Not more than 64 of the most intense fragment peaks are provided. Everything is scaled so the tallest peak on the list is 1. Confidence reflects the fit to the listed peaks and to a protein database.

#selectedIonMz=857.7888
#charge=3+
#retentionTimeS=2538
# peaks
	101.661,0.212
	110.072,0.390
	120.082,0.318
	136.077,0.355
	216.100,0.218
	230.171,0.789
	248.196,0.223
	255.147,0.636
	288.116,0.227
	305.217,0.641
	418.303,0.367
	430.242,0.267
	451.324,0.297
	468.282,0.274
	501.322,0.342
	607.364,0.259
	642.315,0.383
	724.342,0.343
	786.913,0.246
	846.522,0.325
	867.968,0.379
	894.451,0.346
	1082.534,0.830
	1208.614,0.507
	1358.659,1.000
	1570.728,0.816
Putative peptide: [TMTpro]-YK[TMTpro]TPDFESTGLYSAMPR, 90%
Modifications: a TMTpro tag on the N-terminus and a TMTpro tag on K2; Formula: C104[13C]14H181N23[15N]4O34S; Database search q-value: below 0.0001; Protein: Glycine amidinotransferase, mitochondrial (Gatm, Q9D964); Residues: 153-169; Taxon: Mus musculus
Labelled peaks:
imm. F: 120.082
imm. Y: 136.077
y(2)-NH3: 255.147
whole tag: 305.217
b(1): 468.282
b(3)(2+): 501.322
b(5)(2+): 607.364
y(6): 724.342
b(10)(2+): 867.968
y(8): 894.451
y(10): 1082.534
y(12): 1358.659
y(14): 1570.728

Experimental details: Species sampled: Mus musculus. Recorded for this sample: material: medial prefrontal cortex. The proteins were cleaved with trypsin. Acquired on Orbitrap Fusion Lumos.